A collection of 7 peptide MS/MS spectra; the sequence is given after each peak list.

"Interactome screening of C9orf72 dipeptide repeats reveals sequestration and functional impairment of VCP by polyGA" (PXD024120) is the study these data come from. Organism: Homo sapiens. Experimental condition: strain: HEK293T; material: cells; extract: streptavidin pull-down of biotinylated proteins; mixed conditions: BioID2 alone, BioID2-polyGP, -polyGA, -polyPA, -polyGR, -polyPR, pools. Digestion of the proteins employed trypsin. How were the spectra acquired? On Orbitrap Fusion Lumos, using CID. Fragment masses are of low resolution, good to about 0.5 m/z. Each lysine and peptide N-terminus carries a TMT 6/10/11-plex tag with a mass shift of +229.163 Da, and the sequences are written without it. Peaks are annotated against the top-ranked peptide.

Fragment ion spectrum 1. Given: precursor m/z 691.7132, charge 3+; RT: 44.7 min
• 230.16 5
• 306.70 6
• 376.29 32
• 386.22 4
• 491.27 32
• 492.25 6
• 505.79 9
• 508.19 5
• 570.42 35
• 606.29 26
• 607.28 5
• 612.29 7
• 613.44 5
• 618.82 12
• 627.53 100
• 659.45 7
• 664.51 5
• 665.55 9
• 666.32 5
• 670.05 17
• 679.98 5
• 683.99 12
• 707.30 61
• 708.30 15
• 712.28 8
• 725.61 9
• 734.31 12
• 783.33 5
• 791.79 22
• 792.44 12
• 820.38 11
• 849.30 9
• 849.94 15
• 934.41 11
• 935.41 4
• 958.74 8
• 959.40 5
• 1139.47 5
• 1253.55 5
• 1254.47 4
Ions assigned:
| m/z | ion |
|---|---|
| 376.29 | y_1 +K |
| 491.27 | y_2 +D |
| 606.29 | y_3 +D |
| 707.30 | y_4 +T |
| 820.38 | y_5 +I |
| 934.41 | y_6 +N |
| 386.22 | b_1 +R |
| 612.29 | b_3 +PE |
| 306.70 | b_3²⁺ |
| 505.79 | b_7²⁺ |
| 1139.47 | b_8 +E |
| 570.42 | b_8²⁺ |
| 1253.55 | b_9 +N |
| 627.53 | b_9²⁺ |
| 683.99 | b_10²⁺ +I |
| 734.31 | b_11²⁺ +T |
| 791.79 | b_12²⁺ +D |
| 849.30 | b_13²⁺ +D |
| 725.61 | b_11-H2O²⁺ |
| 618.82 | b_9-NH3²⁺ or b_9-H2O²⁺ |
| 492.25 | y_2 M+1 |
| 607.28 | y_3 M+1 |
| 708.30 | y_4 M+1 |
| 935.41 | y_6 M+1 |
| 1254.47 | b_9 M+1 |
What it could be: {"RPEPSTLENITDDK": 0.99}
Modifications: only the fixed ones
Calculated monoisotopic mass: 2072.1155 Da
Precursor mass error: +1.1 ppm
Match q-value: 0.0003
Species: Homo sapiens

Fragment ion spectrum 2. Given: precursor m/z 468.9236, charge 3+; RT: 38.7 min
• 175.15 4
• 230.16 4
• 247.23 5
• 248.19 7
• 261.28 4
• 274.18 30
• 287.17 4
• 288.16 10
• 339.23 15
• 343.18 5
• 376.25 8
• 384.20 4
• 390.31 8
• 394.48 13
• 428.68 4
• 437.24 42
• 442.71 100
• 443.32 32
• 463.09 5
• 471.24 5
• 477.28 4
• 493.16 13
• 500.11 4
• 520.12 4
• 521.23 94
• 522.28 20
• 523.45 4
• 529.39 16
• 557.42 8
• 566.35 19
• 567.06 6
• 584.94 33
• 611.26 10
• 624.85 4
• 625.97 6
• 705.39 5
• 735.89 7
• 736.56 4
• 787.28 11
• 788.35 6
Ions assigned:
| m/z | ion |
|---|---|
| 175.15 | y_1 +R |
| 274.18 | y_2 +V |
| 787.28 | y_6 |
| 394.48 | y_6²⁺ |
| 442.71 | y_7²⁺ +P |
| 287.17 | b_1 +G |
| 384.20 | b_2 +P |
| 521.23 | b_3 +H |
| 261.28 | b_3²⁺ |
| 566.35 | b_8²⁺ |
| 493.16 | a_3 or b_7-H2O²⁺ |
| 522.28 | b_3 M+1 |
| 788.35 | y_6 M+1 |
What it could be: {"GPHPPWTEVR": 0.90}
Modifications: only the fixed ones
Calculated monoisotopic mass: 1403.7513 Da
Precursor mass error: -1.6 ppm
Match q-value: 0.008
Species: Homo sapiens

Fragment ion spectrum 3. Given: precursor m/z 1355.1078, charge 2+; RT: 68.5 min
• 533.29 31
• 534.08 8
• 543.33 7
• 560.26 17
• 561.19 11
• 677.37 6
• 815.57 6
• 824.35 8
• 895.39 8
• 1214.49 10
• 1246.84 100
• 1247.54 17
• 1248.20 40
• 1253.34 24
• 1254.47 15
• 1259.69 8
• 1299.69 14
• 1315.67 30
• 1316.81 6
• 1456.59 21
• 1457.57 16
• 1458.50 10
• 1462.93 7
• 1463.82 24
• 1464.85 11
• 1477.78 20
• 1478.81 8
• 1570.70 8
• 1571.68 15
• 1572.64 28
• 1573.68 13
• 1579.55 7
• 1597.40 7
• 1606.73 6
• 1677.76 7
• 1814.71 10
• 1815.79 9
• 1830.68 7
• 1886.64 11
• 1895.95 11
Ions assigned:
| m/z | ion |
|---|---|
| 560.26 | y_4 |
| 1214.49 | y_9 |
| 1456.59 | y_11 +EI |
| 1571.68 | y_12 +D |
| 1814.71 | y_15 +GGE |
| 533.29 | b_3 +GMD |
| 677.37 | b_5 +SG |
| 824.35 | b_6 +F |
| 895.39 | b_7 +A |
| 1253.34 | b_11 |
| 543.33 | y_4-NH3 |
| 1254.47 | b_11 M+1 |
| 1457.57 | y_11 M+1 |
| 1815.79 | y_15 M+1 |
What it could be: {"GMDSGFAGGEDEIYNVYDQAWR": 0.90}
Modifications: only the fixed ones
Calculated monoisotopic mass: 2708.2016 Da
Precursor mass error: -0.2 ppm
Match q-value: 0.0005
Species: Homo sapiens

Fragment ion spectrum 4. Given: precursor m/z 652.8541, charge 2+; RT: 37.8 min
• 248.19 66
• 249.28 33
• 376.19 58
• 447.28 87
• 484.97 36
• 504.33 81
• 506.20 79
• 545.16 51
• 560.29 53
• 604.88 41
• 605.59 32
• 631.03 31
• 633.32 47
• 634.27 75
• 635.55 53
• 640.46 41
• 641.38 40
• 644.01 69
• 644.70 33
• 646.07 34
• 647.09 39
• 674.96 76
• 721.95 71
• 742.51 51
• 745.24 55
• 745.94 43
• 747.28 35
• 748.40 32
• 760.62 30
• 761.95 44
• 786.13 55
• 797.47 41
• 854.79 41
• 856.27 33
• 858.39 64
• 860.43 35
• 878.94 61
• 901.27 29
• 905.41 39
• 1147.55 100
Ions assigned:
| m/z | ion |
|---|---|
| 447.28 | y_5 |
| 560.29 | y_6 +L |
| 545.16 | b_3 +GEE |
| 745.24 | b_5 +TV |
| 858.39 | b_6 +L |
| 644.01 | precursor-H2O²⁺ |
What it could be: {"GEETVLGGGTR": 0.90}
Modifications: only the fixed ones
Calculated monoisotopic mass: 1303.6935 Da
Precursor mass error: +0.1 ppm
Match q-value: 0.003
Species: Homo sapiens

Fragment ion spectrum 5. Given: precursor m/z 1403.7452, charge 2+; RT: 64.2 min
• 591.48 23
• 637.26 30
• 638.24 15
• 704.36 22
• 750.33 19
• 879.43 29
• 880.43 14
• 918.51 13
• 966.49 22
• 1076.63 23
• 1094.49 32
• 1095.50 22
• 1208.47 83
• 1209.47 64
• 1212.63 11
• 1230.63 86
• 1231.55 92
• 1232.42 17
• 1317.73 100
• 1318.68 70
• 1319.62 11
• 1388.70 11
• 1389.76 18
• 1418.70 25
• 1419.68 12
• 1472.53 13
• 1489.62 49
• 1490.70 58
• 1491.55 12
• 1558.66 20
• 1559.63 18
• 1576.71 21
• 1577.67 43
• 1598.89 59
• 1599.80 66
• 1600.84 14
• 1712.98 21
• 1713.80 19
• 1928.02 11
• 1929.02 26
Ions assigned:
| m/z | ion |
|---|---|
| 591.48 | y_4 |
| 704.36 | y_5 +L |
| 918.51 | y_7 +TL |
| 1230.63 | y_10 +PTN |
| 1317.73 | y_11 +S |
| 1388.70 | y_12 +A |
| 1598.89 | y_14 +PL |
| 1712.98 | y_15 +N |
| 1928.02 | y_17 +SQ |
| 1231.55 | y_21²⁺ |
| 637.26 | b_3 +DYE |
| 750.33 | b_4 +I |
| 879.43 | b_5 +E |
| 966.49 | b_6 +S |
| 1094.49 | b_7 +Q |
| 1208.47 | b_8 +N |
| 1418.70 | b_10 +PL |
| 1489.62 | b_11 +A |
| 1576.71 | b_12 +S |
| 1212.63 | y_10-H2O |
| 1558.66 | b_12-H2O |
| 1076.63 | y_19-H2O²⁺ or b_7-H2O |
| 638.24 | b_3 M+1 |
| 880.43 | b_5 M+1 |
| 1095.50 | b_7 M+1 |
| 1209.47 | b_8 M+1 |
| 1318.68 | y_11 M+1 |
| 1419.68 | b_10 M+1 |
| 1559.63 | b_12-H2O M+1 |
| 1599.80 | y_14 M+1 |
| 1713.80 | y_15 M+1 |
What it could be: {"DYEIESQNPLASPTNTLLGSAK": 0.99}
Modifications: only the fixed ones
Calculated monoisotopic mass: 2805.4802 Da
Precursor mass error: -1.6 ppm
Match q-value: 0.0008
Species: Homo sapiens

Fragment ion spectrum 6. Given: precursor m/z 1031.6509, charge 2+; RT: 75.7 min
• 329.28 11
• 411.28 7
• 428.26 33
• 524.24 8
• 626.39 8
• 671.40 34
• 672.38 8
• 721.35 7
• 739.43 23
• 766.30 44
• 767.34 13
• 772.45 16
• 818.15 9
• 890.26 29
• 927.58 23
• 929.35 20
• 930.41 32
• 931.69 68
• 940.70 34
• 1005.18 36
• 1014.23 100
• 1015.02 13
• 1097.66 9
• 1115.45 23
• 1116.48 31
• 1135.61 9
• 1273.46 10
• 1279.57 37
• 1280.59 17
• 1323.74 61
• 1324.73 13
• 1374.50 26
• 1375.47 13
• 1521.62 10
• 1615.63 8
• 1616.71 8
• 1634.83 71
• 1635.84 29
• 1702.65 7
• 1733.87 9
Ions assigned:
| m/z | ion |
|---|---|
| 927.58 | y_6 |
| 1097.66 | y_8 +GL |
| 1323.74 | y_10 +PE |
| 1634.83 | y_13 +PTL |
| 818.15 | y_13²⁺ |
| 1733.87 | y_14 +V |
| 329.28 | b_1 +V |
| 428.26 | b_2 +V |
| 626.39 | b_4 +PT |
| 739.43 | b_5 +L |
| 1135.61 | b_9 |
| 411.28 | b_2-NH3 |
| 721.35 | b_5-H2O |
| 1324.73 | y_10 M+1 |
| 1635.84 | y_13 M+1 |
What it could be: {"VVPTLPEGLPVLLEK": 0.90}
Modifications: only the fixed ones
Calculated monoisotopic mass: 2061.2855 Da
Precursor mass error: +0.8 ppm
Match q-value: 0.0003
Species: Homo sapiens

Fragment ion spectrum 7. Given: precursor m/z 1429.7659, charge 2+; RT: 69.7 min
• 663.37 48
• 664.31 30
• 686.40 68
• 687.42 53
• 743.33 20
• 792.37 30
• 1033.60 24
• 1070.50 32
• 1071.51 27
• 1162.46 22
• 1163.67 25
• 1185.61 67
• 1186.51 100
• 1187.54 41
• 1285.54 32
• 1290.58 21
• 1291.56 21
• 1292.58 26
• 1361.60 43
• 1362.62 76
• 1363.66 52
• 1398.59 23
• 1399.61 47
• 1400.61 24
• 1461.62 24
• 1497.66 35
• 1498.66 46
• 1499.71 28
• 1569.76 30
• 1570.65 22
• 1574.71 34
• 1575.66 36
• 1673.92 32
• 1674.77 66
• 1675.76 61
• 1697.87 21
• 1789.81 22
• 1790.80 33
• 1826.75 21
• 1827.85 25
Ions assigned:
| m/z | ion |
|---|---|
| 663.37 | y_4 |
| 792.37 | y_5 +E |
| 1033.60 | y_7 +QI |
| 1162.46 | y_8 +E |
| 1290.58 | y_9 +Q |
| 1361.60 | y_10 +A |
| 1574.71 | y_12 +NV |
| 1673.92 | y_13 +V |
| 686.40 | b_4 |
| 743.33 | b_5 +G |
| 1070.50 | b_8 +PTE |
| 1185.61 | b_9 +D |
| 1398.59 | b_11 +VN |
| 1497.66 | b_12 +V |
| 1071.51 | b_8 M+1 |
| 1291.56 | y_9 M+1 |
| 1575.66 | y_12 M+1 |
What it could be: {"ITLEGPTEDVNVAQEQIEGMVK": 0.99}
Modifications: only the fixed ones
Calculated monoisotopic mass: 2857.5149 Da
Precursor mass error: +0.8 ppm
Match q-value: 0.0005
Species: Homo sapiens